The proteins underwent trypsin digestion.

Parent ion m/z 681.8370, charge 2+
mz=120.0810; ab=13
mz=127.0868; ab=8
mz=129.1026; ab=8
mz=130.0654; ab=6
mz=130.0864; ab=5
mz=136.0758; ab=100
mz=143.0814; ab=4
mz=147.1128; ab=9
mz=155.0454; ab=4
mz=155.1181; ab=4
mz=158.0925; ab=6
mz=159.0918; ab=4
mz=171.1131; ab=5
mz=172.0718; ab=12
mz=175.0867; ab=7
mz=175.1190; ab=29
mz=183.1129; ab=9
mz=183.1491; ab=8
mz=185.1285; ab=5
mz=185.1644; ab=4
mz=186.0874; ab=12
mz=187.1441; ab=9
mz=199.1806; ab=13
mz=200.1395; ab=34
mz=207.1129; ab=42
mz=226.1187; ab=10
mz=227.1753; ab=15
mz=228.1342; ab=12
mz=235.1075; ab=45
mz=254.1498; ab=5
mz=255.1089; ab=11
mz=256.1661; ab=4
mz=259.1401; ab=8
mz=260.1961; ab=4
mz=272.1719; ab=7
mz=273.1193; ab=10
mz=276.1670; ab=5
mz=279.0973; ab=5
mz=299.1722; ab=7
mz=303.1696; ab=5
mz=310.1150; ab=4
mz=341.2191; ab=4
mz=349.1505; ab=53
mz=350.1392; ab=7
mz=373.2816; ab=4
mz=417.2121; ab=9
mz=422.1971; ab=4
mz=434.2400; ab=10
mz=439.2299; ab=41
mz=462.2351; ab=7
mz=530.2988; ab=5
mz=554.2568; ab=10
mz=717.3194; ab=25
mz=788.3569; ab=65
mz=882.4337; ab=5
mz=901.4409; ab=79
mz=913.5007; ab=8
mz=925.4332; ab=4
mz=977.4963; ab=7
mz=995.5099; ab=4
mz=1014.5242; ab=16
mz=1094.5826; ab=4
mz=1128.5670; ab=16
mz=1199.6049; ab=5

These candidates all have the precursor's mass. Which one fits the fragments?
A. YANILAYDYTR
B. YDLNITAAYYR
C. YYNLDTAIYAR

Answer: A

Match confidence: 99%
Fragment assignments: y1 at 175.1190, y2 at 276.1670, y3 at 439.2299, y4 at 554.2568, y5 at 717.3194, y6 at 788.3569, y7 at 901.4409, y8 at 1014.5242, y9 at 1128.5670, y10 at 1199.6049, b2 at 235.1075, b3 at 349.1505, b4 at 462.2351, y1-NH3 at 158.0925, y2-NH3 at 259.1401, a2 at 207.1129, a4 at 434.2400, int LA at 185.1285, int AN at 186.0874, int IL-CO at 199.1806, int NI-CO at 200.1395, int IL at 227.1753, int NI at 228.1342, int YD at 279.0973, int ANI at 299.1722, int NIL at 341.2191, imm Y at 136.0758